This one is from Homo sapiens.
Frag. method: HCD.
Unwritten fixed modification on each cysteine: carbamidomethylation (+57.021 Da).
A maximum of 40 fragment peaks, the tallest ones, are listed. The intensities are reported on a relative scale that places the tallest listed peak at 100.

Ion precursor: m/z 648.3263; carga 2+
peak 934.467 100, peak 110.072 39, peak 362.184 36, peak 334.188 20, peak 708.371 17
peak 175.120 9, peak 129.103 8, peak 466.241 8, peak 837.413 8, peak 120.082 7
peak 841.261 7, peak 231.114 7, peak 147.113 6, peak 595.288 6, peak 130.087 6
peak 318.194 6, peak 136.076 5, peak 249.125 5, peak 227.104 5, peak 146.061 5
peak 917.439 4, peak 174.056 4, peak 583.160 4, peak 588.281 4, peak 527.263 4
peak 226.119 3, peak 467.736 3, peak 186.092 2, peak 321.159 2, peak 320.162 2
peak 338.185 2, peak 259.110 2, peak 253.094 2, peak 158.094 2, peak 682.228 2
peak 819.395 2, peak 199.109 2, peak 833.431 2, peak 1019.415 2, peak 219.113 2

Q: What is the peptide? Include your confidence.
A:
1. (-17.03)-QLHPELEQYR (99%)

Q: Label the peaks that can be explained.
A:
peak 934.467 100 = y7, peak 110.072 39 = imm. H, peak 362.184 36 = b3, peak 334.188 20 = a3, peak 708.371 17 = y5
peak 175.120 9 = y1, peak 129.103 8 = n/a, peak 466.241 8 = y3, peak 837.413 8 = y6, peak 120.082 7 = n/a
peak 841.261 7 = n/a, peak 231.114 7 = n/a, peak 147.113 6 = n/a, peak 595.288 6 = y4, peak 130.087 6 = n/a
peak 318.194 6 = n/a, peak 136.076 5 = imm. Y, peak 249.125 5 = n/a, peak 227.104 5 = internal PE, peak 146.061 5 = n/a
peak 917.439 4 = y7-17, peak 174.056 4 = n/a, peak 583.160 4 = n/a, peak 588.281 4 = b5, peak 527.263 4 = y8-18(2+)
peak 226.119 3 = n/a, peak 467.736 3 = y7(2+), peak 186.092 2 = n/a, peak 321.159 2 = y2-17, peak 320.162 2 = n/a
peak 338.185 2 = y2, peak 259.110 2 = n/a, peak 253.094 2 = n/a, peak 158.094 2 = y1-17, peak 682.228 2 = n/a
peak 819.395 2 = y6-18, peak 199.109 2 = internal PE-28, peak 833.431 2 = n/a, peak 1019.415 2 = n/a, peak 219.113 2 = n/a

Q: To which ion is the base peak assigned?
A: m/z: 934.467 | Ion: y7 | Description: the last 7 residues (PELEQYR), charge 1+

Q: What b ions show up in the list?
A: b3 and b5.

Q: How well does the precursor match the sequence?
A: The theoretical value, m/z 648.3226, yields a relative error of +5.7 ppm.